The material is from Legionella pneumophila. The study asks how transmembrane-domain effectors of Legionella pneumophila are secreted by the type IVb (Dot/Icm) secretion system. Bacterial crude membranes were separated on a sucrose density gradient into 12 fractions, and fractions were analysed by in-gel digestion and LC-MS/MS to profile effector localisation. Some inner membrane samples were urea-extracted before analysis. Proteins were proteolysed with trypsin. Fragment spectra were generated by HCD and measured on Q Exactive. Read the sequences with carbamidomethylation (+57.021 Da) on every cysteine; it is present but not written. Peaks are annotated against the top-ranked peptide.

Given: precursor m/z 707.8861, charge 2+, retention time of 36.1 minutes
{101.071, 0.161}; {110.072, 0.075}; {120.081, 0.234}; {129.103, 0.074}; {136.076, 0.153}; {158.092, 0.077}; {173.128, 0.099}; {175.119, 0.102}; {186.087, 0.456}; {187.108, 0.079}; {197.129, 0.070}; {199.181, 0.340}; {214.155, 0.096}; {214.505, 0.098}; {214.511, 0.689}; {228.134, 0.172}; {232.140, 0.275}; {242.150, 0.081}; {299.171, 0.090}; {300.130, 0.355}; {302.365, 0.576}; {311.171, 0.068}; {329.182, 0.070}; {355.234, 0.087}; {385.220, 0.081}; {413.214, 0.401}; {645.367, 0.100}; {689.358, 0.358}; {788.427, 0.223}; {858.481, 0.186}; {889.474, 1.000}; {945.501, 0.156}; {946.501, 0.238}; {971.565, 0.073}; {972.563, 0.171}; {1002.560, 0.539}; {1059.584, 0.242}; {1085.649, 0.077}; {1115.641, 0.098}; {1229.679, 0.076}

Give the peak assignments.
101.071 imm Q, 158.092 a2, 175.119 y1, 186.087 b2, 214.155 internal-LQ-CO, 228.134 internal-NL, 232.140 y2, 242.150 internal-LQ, 299.171 internal-ANL, 300.130 b3, 385.220 a4, 413.214 b4, 689.358 y6, 788.427 y7, 889.474 y8, 1002.560 y9, 1115.641 y10, 1229.679 y11

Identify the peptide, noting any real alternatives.
NANLITVTLQDGR
Assignment confidence: 99%